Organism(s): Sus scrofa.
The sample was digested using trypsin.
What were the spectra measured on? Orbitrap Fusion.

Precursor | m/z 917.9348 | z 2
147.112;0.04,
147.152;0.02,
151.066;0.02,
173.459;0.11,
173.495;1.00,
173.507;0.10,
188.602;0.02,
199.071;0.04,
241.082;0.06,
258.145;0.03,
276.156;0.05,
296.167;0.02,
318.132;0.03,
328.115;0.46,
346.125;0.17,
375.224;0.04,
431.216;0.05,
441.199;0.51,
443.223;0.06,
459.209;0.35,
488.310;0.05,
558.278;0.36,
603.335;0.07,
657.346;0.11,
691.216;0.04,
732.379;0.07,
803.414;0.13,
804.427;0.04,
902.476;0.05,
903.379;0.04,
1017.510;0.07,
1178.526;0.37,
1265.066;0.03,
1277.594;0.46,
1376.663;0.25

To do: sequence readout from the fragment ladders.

Precursor neutral mass is 1833.855 Da (m/z 917.9348, charge state 2+).

Reading the y ions from the C-terminus, with water plus a proton (19.018) as the start:
y1 147.112: +128.094 = K
y2 276.156: +129.044 = E
y3 375.224: +99.068 = V
y4 488.310: +113.086 = L/I
y5 603.335: +115.025 = D
y6 732.379: +129.044 = E
y7 803.414: +71.035 = A
y8 902.476: +99.062 = V
y9 1017.510: +115.034 = D
y10 1178.526: +161.016 = C(+58.01)
y11 1277.594: +99.068 = V
y12 1376.663: +99.069 = V
Step from the final y ion to the whole peptide (MH+): 458.20 = a stretch of undetermined residues

Start at 1.007 (a proton) and follow the b series from the N-terminus:
b? 346.125: +345.118 = a stretch of undetermined residues
b? 459.209: +113.084 = L/I
b? 558.278: +99.069 = V
b? 657.346: +99.068 = V

What the steps support is {345.118}LVVC(+58.01)DVAEDLVEK; they leave the rest open. Mass does not tell L from I, so L stands for either.

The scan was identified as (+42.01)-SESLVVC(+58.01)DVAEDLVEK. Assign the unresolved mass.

The gap of 345.118 is (+42.01)-SES, calculated 345.117.
Calculated mass 1833.855 Da; observed 1833.855 Da.

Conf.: 99%
Annotation:
  147.112 y1
  241.082 b2-H2O
  258.145 y2-H2O
  276.156 y2
  318.132 a3
  328.115 b3-H2O
  346.125 b3
  375.224 y3
  431.216 a4
  441.199 b4-H2O
  459.209 b4
  488.310 y4
  558.278 b5
  603.335 y5
  657.346 b6
  732.379 y6
  803.414 y7
  902.476 y8
  1017.510 y9
  1178.526 y10
  1277.594 y11
  1376.663 y12